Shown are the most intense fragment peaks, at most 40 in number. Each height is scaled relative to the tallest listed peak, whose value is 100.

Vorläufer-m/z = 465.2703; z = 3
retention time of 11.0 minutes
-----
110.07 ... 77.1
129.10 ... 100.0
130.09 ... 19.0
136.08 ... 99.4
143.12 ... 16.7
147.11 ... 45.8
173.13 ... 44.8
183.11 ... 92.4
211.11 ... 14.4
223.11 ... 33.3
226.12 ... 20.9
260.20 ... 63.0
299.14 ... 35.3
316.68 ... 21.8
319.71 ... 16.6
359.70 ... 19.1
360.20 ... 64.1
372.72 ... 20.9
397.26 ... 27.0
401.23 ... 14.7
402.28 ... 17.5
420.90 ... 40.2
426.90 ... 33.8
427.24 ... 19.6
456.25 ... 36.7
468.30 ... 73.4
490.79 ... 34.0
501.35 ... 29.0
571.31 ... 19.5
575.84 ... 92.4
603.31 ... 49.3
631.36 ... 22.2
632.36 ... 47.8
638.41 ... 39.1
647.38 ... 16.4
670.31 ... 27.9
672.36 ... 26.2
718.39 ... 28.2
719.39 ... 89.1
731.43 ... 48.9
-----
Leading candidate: DKGIDQVHVKVR
Confidence in the match: 90%
PTMs: none
Error: +3.8 ppm
Matched intensity: 20%
Backbone bonds with an ion: 5 of 11
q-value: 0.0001
Protein's organism: Methanococcus maripaludis
Residues whose order the peaks leave open: D1-K2, G3-I4, D5-V7, K10-R12
Annotated peaks:
-----
110.07 ... 77.1 <immonium H>
129.10 ... 100.0 <none>
130.09 ... 19.0 <none>
136.08 ... 99.4 <none>
143.12 ... 16.7 <none>
147.11 ... 45.8 <none>
173.13 ... 44.8 <none>
183.11 ... 92.4 <none>
211.11 ... 14.4 <none>
223.11 ... 33.3 <none>
226.12 ... 20.9 <b_2-H2O>
260.20 ... 63.0 <none>
299.14 ... 35.3 <none>
316.68 ... 21.8 <none>
319.71 ... 16.6 <y_5(2+)>
359.70 ... 19.1 <none>
360.20 ... 64.1 <none>
372.72 ... 20.9 <none>
397.26 ... 27.0 <none>
401.23 ... 14.7 <none>
402.28 ... 17.5 <y_3>
420.90 ... 40.2 <none>
426.90 ... 33.8 <none>
427.24 ... 19.6 <none>
456.25 ... 36.7 <none>
468.30 ... 73.4 <none>
490.79 ... 34.0 <y_8(2+)>
501.35 ... 29.0 <y_4>
571.31 ... 19.5 <none>
575.84 ... 92.4 <y_10(2+)>
603.31 ... 49.3 <none>
631.36 ... 22.2 <none>
632.36 ... 47.8 <none>
638.41 ... 39.1 <y_5>
647.38 ... 16.4 <none>
670.31 ... 27.9 <none>
672.36 ... 26.2 <none>
718.39 ... 28.2 <none>
719.39 ... 89.1 <none>
731.43 ... 48.9 <none>
-----

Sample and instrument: Organisms in this study: Nitratidesulfovibrio vulgaris str. Hildenborough and Methanococcus maripaludis S2. The sample: treatment: monoculture; material: whole cells; medium: CCMA medium, anaerobic, 37 °C; time: stationary phase. Proteolysis: trypsin. The instrument in this experiment was Orbitrap Exploris 480; ions were fragmented by HCD.